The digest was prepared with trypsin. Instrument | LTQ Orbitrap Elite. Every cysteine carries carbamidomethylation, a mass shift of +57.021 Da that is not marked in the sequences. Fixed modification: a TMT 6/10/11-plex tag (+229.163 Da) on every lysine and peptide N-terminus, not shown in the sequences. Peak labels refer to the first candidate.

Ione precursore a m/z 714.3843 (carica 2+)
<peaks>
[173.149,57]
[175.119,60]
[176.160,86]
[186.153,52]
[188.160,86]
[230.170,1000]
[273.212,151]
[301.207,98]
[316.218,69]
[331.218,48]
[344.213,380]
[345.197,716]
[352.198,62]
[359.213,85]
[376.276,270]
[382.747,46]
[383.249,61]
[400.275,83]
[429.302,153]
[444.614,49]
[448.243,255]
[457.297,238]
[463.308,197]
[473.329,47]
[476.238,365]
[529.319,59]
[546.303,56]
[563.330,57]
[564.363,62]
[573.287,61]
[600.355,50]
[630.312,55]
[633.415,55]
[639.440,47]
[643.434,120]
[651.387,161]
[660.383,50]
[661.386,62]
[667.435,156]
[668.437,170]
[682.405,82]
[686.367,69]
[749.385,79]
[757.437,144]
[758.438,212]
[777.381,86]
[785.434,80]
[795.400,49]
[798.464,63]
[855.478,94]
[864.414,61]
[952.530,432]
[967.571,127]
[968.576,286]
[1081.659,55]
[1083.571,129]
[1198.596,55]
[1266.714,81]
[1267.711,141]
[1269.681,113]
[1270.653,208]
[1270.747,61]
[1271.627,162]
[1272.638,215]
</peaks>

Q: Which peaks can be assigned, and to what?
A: 230.17 intact tag; 345.20 b1; 376.28 y1; 448.24 a2; 463.31 y2; 476.24 b2; 573.29 b3; 630.31 b4; 651.39 y4; 749.39 a5; 777.38 b5; 798.46 y5; 855.48 y6; 864.41 b6; 952.53 y7; 1083.57 y8

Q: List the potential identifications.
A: DMPGFSTSK (secure, 99%)

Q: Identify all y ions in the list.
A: y1, y2, y4, y5, y6, y7 and y8.

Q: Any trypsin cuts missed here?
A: None.

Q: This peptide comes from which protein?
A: Isovaleryl-CoA dehydrogenase, mitochondrial (Ivd, P12007), residues 231 to 239.